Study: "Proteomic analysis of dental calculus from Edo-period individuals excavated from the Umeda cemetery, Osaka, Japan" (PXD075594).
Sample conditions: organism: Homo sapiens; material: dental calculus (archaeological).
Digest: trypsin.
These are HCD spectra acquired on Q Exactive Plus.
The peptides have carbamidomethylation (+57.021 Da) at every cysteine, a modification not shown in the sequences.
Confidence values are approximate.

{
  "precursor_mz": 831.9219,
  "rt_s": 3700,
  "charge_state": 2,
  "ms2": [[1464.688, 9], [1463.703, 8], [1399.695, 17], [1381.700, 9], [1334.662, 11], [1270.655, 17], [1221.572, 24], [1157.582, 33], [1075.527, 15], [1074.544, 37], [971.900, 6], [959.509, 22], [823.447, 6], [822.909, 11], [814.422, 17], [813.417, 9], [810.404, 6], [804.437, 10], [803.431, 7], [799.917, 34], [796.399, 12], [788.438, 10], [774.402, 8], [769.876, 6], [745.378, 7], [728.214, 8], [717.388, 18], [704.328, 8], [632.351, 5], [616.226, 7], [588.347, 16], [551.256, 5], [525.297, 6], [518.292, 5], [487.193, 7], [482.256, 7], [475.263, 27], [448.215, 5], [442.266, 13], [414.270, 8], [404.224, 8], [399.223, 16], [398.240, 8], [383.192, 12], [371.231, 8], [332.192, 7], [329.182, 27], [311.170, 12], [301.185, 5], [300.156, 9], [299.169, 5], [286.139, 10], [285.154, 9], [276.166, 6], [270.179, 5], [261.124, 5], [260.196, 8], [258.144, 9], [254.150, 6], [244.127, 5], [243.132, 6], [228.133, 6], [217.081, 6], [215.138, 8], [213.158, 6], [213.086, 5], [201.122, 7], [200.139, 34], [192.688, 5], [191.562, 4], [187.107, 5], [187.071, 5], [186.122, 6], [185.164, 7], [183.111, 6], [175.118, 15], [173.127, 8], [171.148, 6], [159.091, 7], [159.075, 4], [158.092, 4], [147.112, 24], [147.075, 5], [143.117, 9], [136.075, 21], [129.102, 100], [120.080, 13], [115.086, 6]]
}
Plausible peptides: {"AKEIM(+15.99)DELEIAQTR": "confident"}
Elemental formula: C69H119N19O26S
Theoretical neutral mass: 1661.8294 Da
Error: -0.1 ppm
Share of listed intensity explained: 42%
Bond coverage: 12 of 13
Order not shown by the fragments: E7-L8
Labelled peaks: 158.092 -> y1-NH3 | 175.118 -> y1 | 183.111 -> b2-NH3 | 200.139 -> b2 | 276.166 -> y2 | 301.185 -> a3 | 311.170 -> b3-H2O | 329.182 -> b3 | 371.231 -> int(KEI) | 404.224 -> y3 | 414.270 -> a4 | 442.266 -> b4 | 475.263 -> y4 | 588.347 -> y5 | 704.328 -> b6 | 717.388 -> y6 | 796.399 -> y13(2+) | 799.917 -> parent-CH4SO(2+) | 822.909 -> parent-H2O(2+) | 959.509 -> y8 | 1074.544 -> y9 | 1157.582 -> y10-CH4SO | 1221.572 -> y10 | 1270.655 -> y11-CH4SO | 1334.662 -> y11 | 1463.703 -> y12